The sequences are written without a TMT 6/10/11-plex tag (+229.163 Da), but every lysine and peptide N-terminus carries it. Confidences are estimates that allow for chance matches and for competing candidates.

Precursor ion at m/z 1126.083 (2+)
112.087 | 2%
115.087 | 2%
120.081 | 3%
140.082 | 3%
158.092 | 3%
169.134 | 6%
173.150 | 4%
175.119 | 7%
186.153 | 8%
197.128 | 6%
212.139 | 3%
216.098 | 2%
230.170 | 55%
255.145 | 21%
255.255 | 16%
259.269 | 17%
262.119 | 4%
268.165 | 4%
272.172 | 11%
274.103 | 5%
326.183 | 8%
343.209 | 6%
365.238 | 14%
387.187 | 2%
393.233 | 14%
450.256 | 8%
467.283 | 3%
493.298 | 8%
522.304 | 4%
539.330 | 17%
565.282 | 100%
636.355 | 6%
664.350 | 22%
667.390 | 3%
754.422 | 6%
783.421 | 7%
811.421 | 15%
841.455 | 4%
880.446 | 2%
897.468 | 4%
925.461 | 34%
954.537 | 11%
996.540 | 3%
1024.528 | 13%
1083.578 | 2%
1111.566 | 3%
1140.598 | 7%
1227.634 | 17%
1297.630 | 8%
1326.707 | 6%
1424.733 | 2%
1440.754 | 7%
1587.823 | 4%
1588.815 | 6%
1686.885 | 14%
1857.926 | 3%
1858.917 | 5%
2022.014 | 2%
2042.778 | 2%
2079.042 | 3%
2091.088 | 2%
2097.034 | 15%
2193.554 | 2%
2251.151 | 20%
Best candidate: YGDVFNVSGELSSQPVAPR
Est. probability: 99%
Close rivals: none in contention
Calculated mass: 2250.1484 Da
Intensity explained: 84%
Bonds covered: 17 of 18
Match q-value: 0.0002
Protein: SMP domain-containing protein (KIW84_056655, A0A9D4X228)
Protein's organism: Pisum sativum
Observed mass: 2250.151 Da
Peak assignments: y1 at 175.119; y2 at 272.172; y3 at 343.209; y5 at 539.330; y6 at 667.390; y7 at 754.422; y8 at 841.455; y9 at 954.537; y10 at 1083.578; y11 at 1140.598; y12 at 1227.634; y13 at 1326.707; y14 at 1440.754; y15 at 1587.823; y16 at 1686.885; y18 at 1858.917; b1 at 393.233; b2 at 450.256; b3 at 565.282; b4 at 664.350; b5 at 811.421; b6 at 925.461; b7 at 1024.528; b8 at 1111.566; b10 at 1297.630; y1-NH3 at 158.092; y2-NH3 at 255.145; y3-NH3 at 326.183; y5-NH3 at 522.304; a1 at 365.238; a4 at 636.355; a5 at 783.421; a6 at 897.468; a7 at 996.540; parent at 2251.151; internal PV-CO at 169.134; internal PV at 197.128; internal SQ at 216.098; internal FN at 262.119; internal PVA at 268.165; internal SGE at 274.103; internal SGEL at 387.187; imm R-NH3 at 112.087; imm F at 120.081; tag ion at 230.170; y15 isotope at 1588.815

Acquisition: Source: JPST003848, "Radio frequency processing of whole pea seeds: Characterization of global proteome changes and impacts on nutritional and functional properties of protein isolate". Sample origin: Lathyrus oleraceus subsp. oleraceus. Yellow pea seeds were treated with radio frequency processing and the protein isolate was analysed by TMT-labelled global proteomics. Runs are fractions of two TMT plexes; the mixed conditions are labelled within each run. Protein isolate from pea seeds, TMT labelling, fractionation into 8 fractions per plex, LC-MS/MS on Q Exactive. Sample details: material: seed protein isolate. The proteins underwent trypsin digestion. The instrument was Q Exactive.